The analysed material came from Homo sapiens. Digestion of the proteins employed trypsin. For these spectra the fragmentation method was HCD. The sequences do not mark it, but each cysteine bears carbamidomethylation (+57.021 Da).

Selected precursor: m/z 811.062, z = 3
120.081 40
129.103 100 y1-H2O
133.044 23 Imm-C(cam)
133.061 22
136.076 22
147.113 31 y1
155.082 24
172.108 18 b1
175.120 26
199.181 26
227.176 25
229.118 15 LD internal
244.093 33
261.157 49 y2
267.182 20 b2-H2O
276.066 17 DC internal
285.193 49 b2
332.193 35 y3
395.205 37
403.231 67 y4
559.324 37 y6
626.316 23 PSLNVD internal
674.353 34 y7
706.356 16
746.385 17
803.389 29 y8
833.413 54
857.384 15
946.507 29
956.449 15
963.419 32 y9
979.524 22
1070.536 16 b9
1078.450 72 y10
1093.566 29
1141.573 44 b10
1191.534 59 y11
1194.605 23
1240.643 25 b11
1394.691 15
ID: [+43.0058]-KIPSLNVDCAVLDCEDGVAANK 0.99
Mods: carbamylation on the N-terminus
Backbone bonds with an ion: 14 of 21
Protein's organism: Homo sapiens